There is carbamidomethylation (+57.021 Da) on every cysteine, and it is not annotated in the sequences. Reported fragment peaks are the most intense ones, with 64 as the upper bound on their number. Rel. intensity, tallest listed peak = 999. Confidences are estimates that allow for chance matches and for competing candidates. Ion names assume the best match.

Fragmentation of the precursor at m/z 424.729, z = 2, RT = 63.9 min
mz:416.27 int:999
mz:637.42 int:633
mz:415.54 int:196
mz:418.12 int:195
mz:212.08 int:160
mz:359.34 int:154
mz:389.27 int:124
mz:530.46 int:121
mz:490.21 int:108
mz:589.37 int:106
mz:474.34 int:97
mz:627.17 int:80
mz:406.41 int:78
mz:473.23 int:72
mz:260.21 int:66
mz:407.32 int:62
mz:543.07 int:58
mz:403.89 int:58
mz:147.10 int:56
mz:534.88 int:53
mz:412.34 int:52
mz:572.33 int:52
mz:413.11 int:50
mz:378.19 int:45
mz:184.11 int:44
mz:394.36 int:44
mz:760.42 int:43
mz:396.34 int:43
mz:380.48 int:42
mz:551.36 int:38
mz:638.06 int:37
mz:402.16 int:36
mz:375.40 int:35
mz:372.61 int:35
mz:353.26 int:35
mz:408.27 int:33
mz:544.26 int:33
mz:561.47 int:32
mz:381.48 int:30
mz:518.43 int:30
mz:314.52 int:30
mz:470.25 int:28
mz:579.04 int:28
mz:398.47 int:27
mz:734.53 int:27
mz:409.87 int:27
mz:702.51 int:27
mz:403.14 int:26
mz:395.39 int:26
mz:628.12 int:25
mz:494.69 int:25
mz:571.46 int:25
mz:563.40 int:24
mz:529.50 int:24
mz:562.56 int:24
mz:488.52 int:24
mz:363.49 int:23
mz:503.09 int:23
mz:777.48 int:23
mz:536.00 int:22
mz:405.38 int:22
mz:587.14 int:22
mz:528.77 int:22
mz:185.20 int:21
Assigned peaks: -
Peptide candidates: not identified
Precursor neutral mass: 847.443 Da

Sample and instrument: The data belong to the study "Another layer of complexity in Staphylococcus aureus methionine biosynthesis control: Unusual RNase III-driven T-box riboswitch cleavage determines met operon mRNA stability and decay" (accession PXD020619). Species: Staphylococcus aureus subsp. aureus str. Newman. Proteolysis was carried out with trypsin. The method of fragmentation was CID. Fragment m/z values are accurate only to about 0.5.